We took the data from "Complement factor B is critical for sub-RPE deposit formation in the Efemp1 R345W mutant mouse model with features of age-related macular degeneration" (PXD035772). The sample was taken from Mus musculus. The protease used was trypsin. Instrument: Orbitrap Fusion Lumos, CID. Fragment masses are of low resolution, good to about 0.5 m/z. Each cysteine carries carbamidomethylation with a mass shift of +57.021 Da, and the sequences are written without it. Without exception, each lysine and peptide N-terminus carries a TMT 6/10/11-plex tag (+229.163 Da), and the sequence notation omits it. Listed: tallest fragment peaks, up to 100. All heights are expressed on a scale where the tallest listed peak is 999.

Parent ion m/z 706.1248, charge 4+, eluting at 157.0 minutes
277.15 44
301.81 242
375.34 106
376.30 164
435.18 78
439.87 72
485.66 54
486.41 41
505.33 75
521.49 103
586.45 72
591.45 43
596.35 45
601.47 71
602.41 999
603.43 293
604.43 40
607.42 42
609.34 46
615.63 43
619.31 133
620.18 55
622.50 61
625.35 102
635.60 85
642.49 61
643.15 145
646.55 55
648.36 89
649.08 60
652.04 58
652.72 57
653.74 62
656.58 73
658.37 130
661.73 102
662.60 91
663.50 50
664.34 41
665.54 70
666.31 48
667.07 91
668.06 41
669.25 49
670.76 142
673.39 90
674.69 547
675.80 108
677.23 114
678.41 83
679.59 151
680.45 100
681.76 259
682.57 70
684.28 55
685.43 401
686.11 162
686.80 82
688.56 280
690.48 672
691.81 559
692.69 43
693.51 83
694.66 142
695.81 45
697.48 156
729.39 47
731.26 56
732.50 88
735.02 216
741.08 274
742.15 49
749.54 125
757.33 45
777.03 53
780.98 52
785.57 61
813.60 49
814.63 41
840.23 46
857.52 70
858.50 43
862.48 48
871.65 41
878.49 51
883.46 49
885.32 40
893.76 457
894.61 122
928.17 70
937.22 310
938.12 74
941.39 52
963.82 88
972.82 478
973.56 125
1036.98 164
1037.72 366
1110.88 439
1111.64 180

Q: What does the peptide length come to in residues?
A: 22 amino acid residues.

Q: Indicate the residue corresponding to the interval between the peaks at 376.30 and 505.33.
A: Difference 129.03, in line with glutamate (E) (residue mass 129.04).

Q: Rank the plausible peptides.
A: VGTLEQLAEVHGPPQSAEM[+15.9949]PEK
Est. probability: 99%

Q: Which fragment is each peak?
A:
y3: 602.41
b17++: 972.82
b15++: 893.76
b19++: 1110.88
b16++: 937.22
y3 isotope: 603.43
y3++: 301.81
y1: 376.30
b18++: 1036.98
y4: 749.54
y4++: 375.34
b12++ or y4-NH3: 732.50
y2: 505.33
b6: 857.52
y12++: 777.03
b13++: 780.98
y5: 878.49
b5: 729.39
b6 isotope: 858.50